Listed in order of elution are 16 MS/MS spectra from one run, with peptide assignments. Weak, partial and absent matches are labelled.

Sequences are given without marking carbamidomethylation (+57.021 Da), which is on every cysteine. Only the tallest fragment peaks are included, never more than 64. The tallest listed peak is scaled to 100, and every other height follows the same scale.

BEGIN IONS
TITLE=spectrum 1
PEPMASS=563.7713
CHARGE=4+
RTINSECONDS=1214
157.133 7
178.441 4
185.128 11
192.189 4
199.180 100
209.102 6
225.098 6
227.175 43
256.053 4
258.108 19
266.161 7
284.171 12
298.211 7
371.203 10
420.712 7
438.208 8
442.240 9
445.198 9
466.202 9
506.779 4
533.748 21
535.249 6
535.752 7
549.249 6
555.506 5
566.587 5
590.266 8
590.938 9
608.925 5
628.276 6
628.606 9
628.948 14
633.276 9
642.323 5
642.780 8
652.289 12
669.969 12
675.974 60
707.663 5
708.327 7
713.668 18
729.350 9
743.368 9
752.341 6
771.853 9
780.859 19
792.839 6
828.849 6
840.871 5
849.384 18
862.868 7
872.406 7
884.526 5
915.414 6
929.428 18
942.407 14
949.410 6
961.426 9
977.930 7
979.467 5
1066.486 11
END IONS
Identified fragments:
* 157.133 = int. LA-CO
* 185.128 = int. LA
* 199.180 = a2
* 209.102 = int. AH
* 225.098 = int. SH
* 227.175 = b2
* 258.108 = int. AAD
* 266.161 = y2-H2O
* 284.171 = y2
* 298.211 = b3
* 371.203 = y3
* 442.240 = y4
* 533.748 = y10^2
* 566.587 = y17^3
* 590.266 = y18^3
* 628.606 = y19^3
* 642.323 = y6
* 652.289 = y20^3
* 675.974 = y21^3
* 713.668 = y22^3
* 729.350 = y7
* 752.341 = y15^2
* 771.853 = y16-H2O^2
* 780.859 = y16^2
* 840.871 = y17-NH3^2
* 849.384 = y17^2
* 872.406 = y8
* 929.428 = y9
* 942.407 = y19^2
* 977.930 = y20^2
* 1066.486 = y10
Candidates:
1. ILAADAHGAHGTAHGE(me)SAEASHK	0.75
2. ILAADAHGAHGTAHGESAE(me)ASHK	0.10

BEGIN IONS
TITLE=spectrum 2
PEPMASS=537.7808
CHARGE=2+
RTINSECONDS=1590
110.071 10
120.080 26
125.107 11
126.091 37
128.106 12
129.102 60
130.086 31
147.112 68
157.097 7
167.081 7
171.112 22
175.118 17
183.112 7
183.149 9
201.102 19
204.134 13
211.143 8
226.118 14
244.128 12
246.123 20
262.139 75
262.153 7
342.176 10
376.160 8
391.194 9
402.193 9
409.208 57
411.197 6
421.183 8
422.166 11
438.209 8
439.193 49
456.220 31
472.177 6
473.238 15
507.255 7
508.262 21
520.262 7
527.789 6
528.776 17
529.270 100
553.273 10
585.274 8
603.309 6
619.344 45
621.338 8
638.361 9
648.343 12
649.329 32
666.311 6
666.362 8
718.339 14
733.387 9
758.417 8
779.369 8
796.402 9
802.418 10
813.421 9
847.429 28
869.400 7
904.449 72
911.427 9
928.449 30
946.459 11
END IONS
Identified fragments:
* 120.080 = F immonium
* 129.102 = y1-H2O
* 130.086 = y1-NH3
* 147.112 = y1
* 171.112 = b1
* 183.149 = int. PL-CO
* 211.143 = int. PL
* 244.128 = y2-H2O
* 262.139 = y2
* 342.176 = b3
* 391.194 = y3-H2O
* 409.208 = y3
* 438.209 = b4-H2O
* 439.193 = b4-NH3
* 456.220 = b4
* 473.238 = int. PLFD
* 528.776 = p-H2O^2
* 529.270 = p-NH3^2
* 553.273 = b5
* 619.344 = y5
* 638.361 = a6
* 648.343 = b6-H2O
* 649.329 = b6-NH3
* 666.362 = b6
* 733.387 = y6
* 796.402 = b7-NH3
* 813.421 = b7
* 847.429 = y7
* 904.449 = y8
* 911.427 = b8-NH3
* 928.449 = b8
Candidates:
1. (ac)-KGNNPLFDK	0.90

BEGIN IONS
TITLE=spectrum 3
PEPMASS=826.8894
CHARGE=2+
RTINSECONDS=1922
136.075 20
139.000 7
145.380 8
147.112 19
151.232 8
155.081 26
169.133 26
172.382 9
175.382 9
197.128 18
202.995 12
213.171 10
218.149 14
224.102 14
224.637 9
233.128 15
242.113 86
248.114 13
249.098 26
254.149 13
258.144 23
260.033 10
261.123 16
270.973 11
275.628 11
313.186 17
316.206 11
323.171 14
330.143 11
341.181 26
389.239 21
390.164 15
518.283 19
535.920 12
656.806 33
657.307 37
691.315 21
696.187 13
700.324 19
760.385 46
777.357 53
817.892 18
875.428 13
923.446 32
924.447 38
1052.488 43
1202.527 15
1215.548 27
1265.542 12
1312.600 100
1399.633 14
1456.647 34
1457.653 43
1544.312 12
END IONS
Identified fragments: -
Candidates: not identified

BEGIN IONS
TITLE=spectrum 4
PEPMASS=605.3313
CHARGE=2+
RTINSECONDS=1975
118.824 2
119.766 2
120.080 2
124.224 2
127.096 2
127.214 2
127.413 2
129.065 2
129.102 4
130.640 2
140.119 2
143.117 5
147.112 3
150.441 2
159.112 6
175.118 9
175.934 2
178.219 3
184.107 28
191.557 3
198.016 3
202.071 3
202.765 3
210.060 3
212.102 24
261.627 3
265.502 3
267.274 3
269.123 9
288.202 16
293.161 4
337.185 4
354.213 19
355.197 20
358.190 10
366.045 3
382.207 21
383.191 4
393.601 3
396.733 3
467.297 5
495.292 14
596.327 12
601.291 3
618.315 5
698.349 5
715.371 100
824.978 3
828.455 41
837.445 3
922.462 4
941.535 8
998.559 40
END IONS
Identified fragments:
* 175.118 = y1
* 184.107 = a2
* 212.102 = b2
* 269.123 = b3
* 288.202 = y2
* 354.213 = a4
* 358.190 = y6^2
* 382.207 = b4
* 467.297 = a5
* 495.292 = b5
* 596.327 = p-H2O^2
* 601.291 = y5-NH3
* 618.315 = y5
* 698.349 = y6-NH3
* 715.371 = y6
* 828.455 = y7
* 922.462 = b9
* 941.535 = y8
* 998.559 = y9
Candidates:
1. QT(-h2o)GILPNSELR	0.90

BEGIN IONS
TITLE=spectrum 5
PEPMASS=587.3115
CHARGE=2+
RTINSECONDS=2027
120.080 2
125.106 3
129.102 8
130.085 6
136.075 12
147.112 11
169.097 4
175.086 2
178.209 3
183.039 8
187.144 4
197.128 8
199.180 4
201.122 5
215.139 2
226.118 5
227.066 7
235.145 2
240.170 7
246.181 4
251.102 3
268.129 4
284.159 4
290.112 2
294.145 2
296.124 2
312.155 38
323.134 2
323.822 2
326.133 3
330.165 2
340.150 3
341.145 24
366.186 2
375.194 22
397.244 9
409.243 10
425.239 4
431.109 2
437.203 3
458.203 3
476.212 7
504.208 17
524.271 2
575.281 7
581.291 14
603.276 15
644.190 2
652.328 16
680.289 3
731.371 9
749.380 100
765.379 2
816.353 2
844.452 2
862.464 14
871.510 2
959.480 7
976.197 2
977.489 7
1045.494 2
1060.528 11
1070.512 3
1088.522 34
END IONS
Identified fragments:
* 129.102 = y1-H2O
* 130.085 = y1-NH3
* 136.075 = Y immonium
* 147.112 = y1
* 169.097 = int. PA
* 187.144 = a2
* 197.128 = b2-H2O
* 215.139 = b2
* 226.118 = int. PAG
* 246.181 = y2
* 284.159 = a3
* 294.145 = b3-H2O
* 312.155 = b3
* 341.145 = int. PAGD
* 366.186 = y7-H2O^2
* 375.194 = y7^2
* 397.244 = a4
* 409.243 = y3
* 425.239 = b4
* 504.208 = int. PAGDY
* 524.271 = y4
* 581.291 = y5
* 603.276 = int. PAGDYV
* 652.328 = y6
* 731.371 = y7-H2O
* 749.380 = y7
* 765.379 = b8
* 844.452 = y8-H2O
* 862.464 = y8
* 959.480 = y9
* 1060.528 = y10
Candidates:
1. LTD(-h2o)IPAGDYVK	0.60
2. LT(-h2o)DIPAGDYVK	0.30

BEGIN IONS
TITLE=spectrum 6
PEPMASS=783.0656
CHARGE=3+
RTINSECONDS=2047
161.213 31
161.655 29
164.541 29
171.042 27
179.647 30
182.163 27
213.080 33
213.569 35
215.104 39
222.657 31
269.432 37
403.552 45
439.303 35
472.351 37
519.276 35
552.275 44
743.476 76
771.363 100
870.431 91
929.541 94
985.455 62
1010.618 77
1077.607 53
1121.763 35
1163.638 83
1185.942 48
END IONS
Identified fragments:
* 215.104 = int. VD
* 743.476 = y7
* 771.363 = b8
* 870.431 = b9
* 929.541 = y9
* 985.455 = b10
* 1163.638 = y11
Candidates:
1. (ac)-KGTNAEGAVDQASFDAGIANIKK	0.25

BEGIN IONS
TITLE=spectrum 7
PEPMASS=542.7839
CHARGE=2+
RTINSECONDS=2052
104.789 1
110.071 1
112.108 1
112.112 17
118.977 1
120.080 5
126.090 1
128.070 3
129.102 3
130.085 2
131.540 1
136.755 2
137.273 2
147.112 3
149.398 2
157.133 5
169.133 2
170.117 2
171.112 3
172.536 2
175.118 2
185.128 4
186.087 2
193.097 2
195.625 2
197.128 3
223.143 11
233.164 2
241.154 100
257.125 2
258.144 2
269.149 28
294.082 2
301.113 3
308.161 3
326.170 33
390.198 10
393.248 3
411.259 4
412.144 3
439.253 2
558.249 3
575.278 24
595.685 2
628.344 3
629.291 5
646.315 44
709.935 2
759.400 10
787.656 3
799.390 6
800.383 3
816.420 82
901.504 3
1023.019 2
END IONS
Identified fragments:
* 128.070 = a1
* 129.102 = y1-H2O
* 130.085 = y1-NH3
* 147.112 = y1
* 157.133 = int. LA-CO
* 171.112 = int. LG
* 185.128 = int. LA
* 186.087 = int. GQ
* 241.154 = a2
* 257.125 = int. AGQ
* 258.144 = y2-H2O
* 269.149 = b2
* 308.161 = b3-H2O
* 326.170 = b3
* 390.198 = y3
* 411.259 = a4
* 439.253 = b4
* 558.249 = y5-NH3
* 575.278 = y5
* 629.291 = y6-NH3
* 646.315 = y6
* 759.400 = y7
* 799.390 = y8-NH3
* 816.420 = y8
Candidates:
1. (+26)-ELGLAGQNEK	0.90

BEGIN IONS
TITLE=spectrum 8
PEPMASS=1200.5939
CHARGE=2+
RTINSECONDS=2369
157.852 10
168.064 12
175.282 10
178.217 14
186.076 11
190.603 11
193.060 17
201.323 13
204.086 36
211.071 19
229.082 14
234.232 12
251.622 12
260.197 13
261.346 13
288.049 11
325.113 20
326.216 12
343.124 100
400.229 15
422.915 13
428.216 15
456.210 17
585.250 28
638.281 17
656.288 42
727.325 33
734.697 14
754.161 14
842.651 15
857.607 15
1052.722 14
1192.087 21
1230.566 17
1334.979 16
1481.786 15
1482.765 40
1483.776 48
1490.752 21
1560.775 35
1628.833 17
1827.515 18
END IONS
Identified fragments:
* 211.071 = b2-H2O
* 229.082 = b2
* 260.197 = y2
* 325.113 = b3-H2O
* 343.124 = b3
* 428.216 = a4
* 456.210 = b4
* 585.250 = b5
* 638.281 = b6-H2O
* 656.288 = b6
* 727.325 = b7
* 1192.087 = p-NH3^2
* 1560.775 = y15
Candidates:
1. (ac)-EGNIEAAIAACDKQQGSVANAIK	0.40

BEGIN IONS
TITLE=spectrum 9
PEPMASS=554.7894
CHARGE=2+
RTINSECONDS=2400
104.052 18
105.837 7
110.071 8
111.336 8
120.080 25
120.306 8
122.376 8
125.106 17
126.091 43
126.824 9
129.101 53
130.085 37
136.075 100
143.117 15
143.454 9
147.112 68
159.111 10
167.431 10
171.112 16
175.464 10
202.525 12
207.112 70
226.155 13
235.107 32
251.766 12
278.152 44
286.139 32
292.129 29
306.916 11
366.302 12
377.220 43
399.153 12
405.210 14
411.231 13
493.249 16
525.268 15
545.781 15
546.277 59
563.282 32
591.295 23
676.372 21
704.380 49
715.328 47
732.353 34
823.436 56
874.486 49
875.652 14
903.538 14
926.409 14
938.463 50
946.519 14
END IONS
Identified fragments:
* 104.052 = M immonium
* 120.080 = F immonium
* 129.101 = y1-H2O
* 130.085 = y1-NH3
* 143.117 = a1
* 147.112 = y1
* 171.112 = b1
* 278.152 = y2
* 286.139 = b2
* 377.220 = y3
* 405.210 = a3
* 545.781 = p-H2O^2
* 546.277 = p-NH3^2
* 563.282 = y5
* 676.372 = y6
* 715.328 = b6-NH3
* 732.353 = b6
* 823.436 = y7
* 938.463 = y8
Candidates:
1. (ac)-KDFLADVMK	0.90

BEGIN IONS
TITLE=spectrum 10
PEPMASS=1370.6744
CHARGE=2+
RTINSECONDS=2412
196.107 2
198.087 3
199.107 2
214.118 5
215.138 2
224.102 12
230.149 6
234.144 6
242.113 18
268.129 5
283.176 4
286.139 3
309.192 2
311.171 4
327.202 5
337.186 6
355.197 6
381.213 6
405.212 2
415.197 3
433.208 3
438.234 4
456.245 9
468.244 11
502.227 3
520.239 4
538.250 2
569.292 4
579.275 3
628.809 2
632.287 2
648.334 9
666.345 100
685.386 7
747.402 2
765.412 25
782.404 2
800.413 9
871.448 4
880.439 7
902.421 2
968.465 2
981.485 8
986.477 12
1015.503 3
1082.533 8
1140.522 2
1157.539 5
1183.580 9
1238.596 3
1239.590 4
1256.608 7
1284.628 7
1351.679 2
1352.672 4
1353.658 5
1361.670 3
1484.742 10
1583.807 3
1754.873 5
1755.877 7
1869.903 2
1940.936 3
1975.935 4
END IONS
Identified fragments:
* 199.107 = int. PT
* 214.118 = a2
* 215.138 = int. TI
* 224.102 = b2-H2O
* 230.149 = int. TK
* 234.144 = y2
* 242.113 = b2
* 268.129 = int. PTS-H2O
* 286.139 = int. PTS
* 327.202 = a3
* 337.186 = b3-H2O
* 355.197 = b3
* 381.213 = y3
* 433.208 = int. PTSF
* 438.234 = b4-H2O
* 456.245 = b4
* 468.244 = y4
* 520.239 = int. PTSFS
* 569.292 = y5
* 648.334 = y6-H2O
* 666.345 = y6
* 685.386 = b6
* 747.402 = y7-H2O
* 765.412 = y7
* 782.404 = b7-H2O
* 800.413 = b7
* 871.448 = b8
* 880.439 = y8
* 968.465 = b9-H2O
* 981.485 = y9
* 986.477 = b9
* 1082.533 = y10
* 1140.522 = b11-NH3
* 1157.539 = b11
* 1183.580 = y11
* 1238.596 = b12-H2O
* 1239.590 = b12-NH3
* 1256.608 = b12
* 1284.628 = y12
* 1351.679 = b13-H2O
* 1352.672 = b13-NH3
* 1353.658 = y13-H2O
* 1361.670 = p-H2O^2
* 1484.742 = y14
* 1583.807 = y15
* 1754.873 = y17
* 1755.877 = y17 13C
* 1869.903 = y18
* 1940.936 = y19
* 1975.935 = b19
Candidates:
1. (+26)-NTITKTDADGNVISTTTTDVPTSFSK	0.90

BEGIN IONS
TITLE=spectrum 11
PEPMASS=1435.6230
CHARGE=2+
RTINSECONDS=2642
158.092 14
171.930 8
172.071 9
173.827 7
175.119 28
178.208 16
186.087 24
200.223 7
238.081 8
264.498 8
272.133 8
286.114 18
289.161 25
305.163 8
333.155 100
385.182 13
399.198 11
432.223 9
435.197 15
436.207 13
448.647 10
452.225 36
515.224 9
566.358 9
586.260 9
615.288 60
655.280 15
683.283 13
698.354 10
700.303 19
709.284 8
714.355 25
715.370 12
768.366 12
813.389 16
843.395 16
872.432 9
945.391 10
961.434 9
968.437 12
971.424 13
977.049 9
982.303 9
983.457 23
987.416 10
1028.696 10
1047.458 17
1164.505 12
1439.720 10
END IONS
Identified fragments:
* 158.092 = a2
* 172.071 = int. GN
* 175.119 = y1
* 186.087 = b2
* 272.133 = y2-NH3
* 286.114 = int. GNN
* 289.161 = y2
* 305.163 = a3
* 333.155 = b3
* 385.182 = int. VGNN
* 399.198 = int. GNNI
* 432.223 = b4
* 435.197 = y3-NH3
* 452.225 = y3
* 586.260 = b6-NH3
* 615.288 = y4
* 700.303 = b7-NH3
* 714.355 = y5
* 813.389 = b8-NH3
* 843.395 = y6
* 945.391 = y15-NH3^2
* 983.457 = y8-CH4SO
* 1047.458 = y8
Candidates:
1. NAFVGNNIMYSFTTEMGM(ox)EVYYNR with an M+3 precursor	0.75
2. NAFVGNNIMYSFTTEM(ox)GMEVYYNR with an M+3 precursor	0.05

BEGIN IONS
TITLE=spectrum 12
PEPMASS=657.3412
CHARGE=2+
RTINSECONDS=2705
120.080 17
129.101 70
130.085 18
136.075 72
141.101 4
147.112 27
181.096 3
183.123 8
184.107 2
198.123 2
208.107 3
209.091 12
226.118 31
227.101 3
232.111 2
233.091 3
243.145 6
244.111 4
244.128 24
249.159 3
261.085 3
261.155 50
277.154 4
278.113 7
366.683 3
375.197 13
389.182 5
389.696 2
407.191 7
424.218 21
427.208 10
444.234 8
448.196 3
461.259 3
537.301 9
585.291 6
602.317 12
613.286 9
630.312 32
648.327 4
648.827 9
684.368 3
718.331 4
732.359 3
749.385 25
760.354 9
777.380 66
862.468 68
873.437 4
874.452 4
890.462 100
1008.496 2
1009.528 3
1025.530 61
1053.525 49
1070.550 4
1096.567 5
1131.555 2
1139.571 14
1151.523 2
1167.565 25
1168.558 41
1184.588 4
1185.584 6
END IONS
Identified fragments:
* 120.080 = F immonium
* 129.101 = y1-H2O
* 130.085 = y1-NH3
* 136.075 = Y immonium
* 147.112 = y1
* 183.123 = b1
* 243.145 = y2-H2O
* 244.128 = y2-NH3
* 249.159 = int. LY-CO
* 261.155 = y2
* 277.154 = int. LY
* 278.113 = int. YN
* 407.191 = y3-NH3
* 424.218 = y3
* 427.208 = b3-NH3
* 444.234 = b3
* 448.196 = int. FNW
* 537.301 = y4
* 602.317 = a4
* 613.286 = b4-NH3
* 630.312 = b4
* 648.827 = p-NH3^2
* 684.368 = y5
* 749.385 = a5
* 760.354 = b5-NH3
* 777.380 = b5
* 862.468 = a6
* 873.437 = b6-NH3
* 890.462 = b6
* 1025.530 = a7
* 1053.525 = b7
* 1131.555 = y8
* 1139.571 = a8
* 1167.565 = b8
Candidates:
1. (+26)-RFNWFLYNK	0.80

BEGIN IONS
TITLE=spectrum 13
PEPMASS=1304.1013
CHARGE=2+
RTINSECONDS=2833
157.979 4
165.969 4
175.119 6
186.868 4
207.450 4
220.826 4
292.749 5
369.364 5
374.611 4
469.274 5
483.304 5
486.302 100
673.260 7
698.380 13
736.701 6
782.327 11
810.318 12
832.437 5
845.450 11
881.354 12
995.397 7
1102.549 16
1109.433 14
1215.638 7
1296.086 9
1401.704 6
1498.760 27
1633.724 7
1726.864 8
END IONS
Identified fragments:
* 175.119 = y1
* 469.274 = y4-NH3
* 486.302 = y4
* 673.260 = b7
* 698.380 = y6
* 782.327 = a8
* 810.318 = b8
* 845.450 = y7
* 881.354 = b9
* 995.397 = b10
* 1102.549 = y9
* 1109.433 = b11
* 1215.638 = y10
* 1401.704 = y11
* 1498.760 = y12
* 1633.724 = b15
* 1726.864 = y14
Candidates:
1. (+26)-TGMGDGQHANNPWLQEFPDPITR	0.80

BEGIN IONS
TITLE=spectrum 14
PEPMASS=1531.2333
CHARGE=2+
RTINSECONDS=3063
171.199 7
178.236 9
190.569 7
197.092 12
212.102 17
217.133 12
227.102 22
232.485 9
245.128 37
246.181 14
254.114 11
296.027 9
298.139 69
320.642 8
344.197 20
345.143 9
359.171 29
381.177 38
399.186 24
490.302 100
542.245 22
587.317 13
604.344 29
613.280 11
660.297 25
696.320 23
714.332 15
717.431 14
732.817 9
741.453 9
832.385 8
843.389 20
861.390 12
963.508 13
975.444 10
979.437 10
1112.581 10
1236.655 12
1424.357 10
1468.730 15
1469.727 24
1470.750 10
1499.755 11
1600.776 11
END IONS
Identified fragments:
* 197.092 = b2-H2O
* 212.102 = int. NP
* 217.133 = int. PF-CO
* 227.102 = int. PE
* 245.128 = int. PF
* 246.181 = y2
* 298.139 = b3-H2O
* 344.197 = int. PFV
* 359.171 = int. FNP
* 399.186 = int. TPEA
* 490.302 = y4
* 542.245 = b5
* 587.317 = y5-NH3
* 604.344 = y5
* 613.280 = b6
* 660.297 = int. PEATFN
* 696.320 = b7-H2O
* 714.332 = b7
* 717.431 = y6
* 843.389 = b8-H2O
* 861.390 = b8
* 975.444 = b9
* 1112.581 = y9
* 1468.730 = y12-H2O
* 1469.727 = y12-NH3
* 1600.776 = y13
Candidates:
1. (+26)-TSTPEATFNPNFKNW(ox)ATTYMINPFVK	0.35

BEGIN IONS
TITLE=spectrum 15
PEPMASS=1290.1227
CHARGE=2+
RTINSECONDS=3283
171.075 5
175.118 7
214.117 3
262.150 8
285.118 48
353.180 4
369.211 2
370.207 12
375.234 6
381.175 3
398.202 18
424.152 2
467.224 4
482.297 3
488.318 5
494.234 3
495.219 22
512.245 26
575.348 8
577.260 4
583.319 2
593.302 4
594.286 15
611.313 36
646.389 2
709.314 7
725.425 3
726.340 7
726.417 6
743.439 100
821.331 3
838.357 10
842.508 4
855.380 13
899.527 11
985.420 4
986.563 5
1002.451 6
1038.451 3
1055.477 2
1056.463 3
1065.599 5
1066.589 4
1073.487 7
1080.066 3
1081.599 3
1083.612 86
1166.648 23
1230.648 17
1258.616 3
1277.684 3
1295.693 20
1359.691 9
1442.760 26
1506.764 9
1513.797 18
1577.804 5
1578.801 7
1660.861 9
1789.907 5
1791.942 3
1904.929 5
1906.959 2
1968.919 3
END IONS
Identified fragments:
* 171.075 = b2
* 175.118 = y1
* 214.117 = int. NV
* 262.150 = y2
* 285.118 = b3
* 369.211 = int. PASL
* 370.207 = a4
* 375.234 = y3
* 381.175 = b4-NH3
* 398.202 = b4
* 424.152 = int. FEM(ox)
* 482.297 = int. PASLL
* 488.318 = y4
* 494.234 = b5-H2O
* 495.219 = b5-NH3
* 512.245 = b5
* 575.348 = y5
* 583.319 = a6
* 593.302 = b6-H2O
* 594.286 = b6-NH3
* 611.313 = b6
* 646.389 = y6
* 709.314 = b7-NH3
* 725.425 = y7-H2O
* 726.340 = b7
* 726.417 = y7-NH3
* 743.439 = y7
* 838.357 = b8-NH3
* 842.508 = y8
* 855.380 = b8
* 899.527 = y9
* 985.420 = b9-NH3
* 986.563 = y10
* 1002.451 = b9
* 1055.477 = b10-H2O
* 1056.463 = b10-NH3
* 1065.599 = y11-H2O
* 1066.589 = y11-NH3
* 1073.487 = b10
* 1083.612 = y11
* 1166.648 = y12-CH4SO
* 1230.648 = y12
* 1295.693 = y13-CH4SO
* 1359.691 = y13
* 1442.760 = y14-CH4SO
* 1506.764 = y14
* 1513.797 = y15-CH4SO
* 1577.804 = y15
* 1578.801 = y15 13C
* 1660.861 = y16-CH4SO
* 1789.907 = y17-CH4SO
* 1904.929 = y18-CH4SO
* 1968.919 = y18
Candidates:
1. (+26)-SGNLNVDEFAFEM(ox)PSGVPASLLSR	0.85

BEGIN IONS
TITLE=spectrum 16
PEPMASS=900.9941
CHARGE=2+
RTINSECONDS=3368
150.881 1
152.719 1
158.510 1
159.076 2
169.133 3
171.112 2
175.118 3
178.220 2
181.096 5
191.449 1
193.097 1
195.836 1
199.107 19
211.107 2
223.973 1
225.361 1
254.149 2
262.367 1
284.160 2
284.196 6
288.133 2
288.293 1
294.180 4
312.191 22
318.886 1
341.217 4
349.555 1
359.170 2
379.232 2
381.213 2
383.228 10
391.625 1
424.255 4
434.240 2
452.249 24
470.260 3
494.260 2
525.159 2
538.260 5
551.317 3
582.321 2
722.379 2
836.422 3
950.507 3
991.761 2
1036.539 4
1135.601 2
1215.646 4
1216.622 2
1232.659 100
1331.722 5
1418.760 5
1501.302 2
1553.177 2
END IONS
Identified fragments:
* 159.076 = int. AS
* 171.112 = a2
* 175.118 = y1
* 181.096 = b2-H2O
* 199.107 = b2
* 284.160 = int. SVP
* 284.196 = a3
* 294.180 = b3-H2O
* 312.191 = b3
* 383.228 = b4
* 452.249 = b5-H2O
* 470.260 = b5
* 538.260 = y4
* 551.317 = b6-H2O
* 582.321 = int. PVSLNA
* 722.379 = y6
* 836.422 = y7
* 1036.539 = y9
* 1135.601 = y10
* 1232.659 = y11
* 1331.722 = y12
* 1418.760 = y13
Candidates:
1. (ac)-VGLASVPVSLNAIYAER	0.85

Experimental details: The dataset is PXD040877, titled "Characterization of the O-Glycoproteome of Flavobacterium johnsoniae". Derived from Flavobacterium johnsoniae UW101. The study characterises the O-glycoproteome of the gliding Bacteroidota bacterium Flavobacterium johnsoniae, identifying glycosylation sites and the major glycan structure. Cells were fractionated into membrane (cell envelope), soluble and culture fluid fractions. Each fraction was separated by SDS-PAGE into 12 bands and analysed. The sample: strain: UW101; extract: SDS-PAGE gel bands, trypsin digest. The digesting enzyme was trypsin. Note that the instrument was Orbitrap Fusion Lumos.